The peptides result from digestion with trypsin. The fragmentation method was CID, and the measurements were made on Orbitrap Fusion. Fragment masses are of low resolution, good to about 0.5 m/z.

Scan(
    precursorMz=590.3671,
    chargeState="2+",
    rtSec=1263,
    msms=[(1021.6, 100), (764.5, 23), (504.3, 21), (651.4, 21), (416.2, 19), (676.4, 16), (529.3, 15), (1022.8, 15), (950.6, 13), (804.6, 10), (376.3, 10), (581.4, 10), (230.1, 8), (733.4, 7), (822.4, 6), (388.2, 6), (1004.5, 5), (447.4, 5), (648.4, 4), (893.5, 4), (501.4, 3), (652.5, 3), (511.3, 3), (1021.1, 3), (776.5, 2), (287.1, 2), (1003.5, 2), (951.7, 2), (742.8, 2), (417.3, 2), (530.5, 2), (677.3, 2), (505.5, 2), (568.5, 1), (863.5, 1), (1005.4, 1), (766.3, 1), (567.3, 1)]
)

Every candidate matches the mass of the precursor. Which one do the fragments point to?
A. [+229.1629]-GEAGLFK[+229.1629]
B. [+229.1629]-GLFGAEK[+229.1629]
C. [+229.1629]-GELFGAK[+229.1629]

Pick C, [+229.1629]-GELFGAK[+229.1629]. b and y ions that find a matching peak: 7 for A, 6 for B and 12 for C.

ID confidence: 0.99
Peak identities: 764.5 y5, 504.3 y3, 651.4 y4, 416.2 b2, 676.4 b4, 529.3 b3, 804.6 b6, 376.3 y1, 581.4 precursor-H2O++, 733.4 b5, 388.2 a2, 447.4 y2, 648.4 a4, 893.5 y6, 501.4 a3, 652.5 y4 isotope, 511.3 b3-H2O, 776.5 a6, 287.1 b1, 417.3 b2 isotope, 530.5 b3 isotope, 677.3 b4 isotope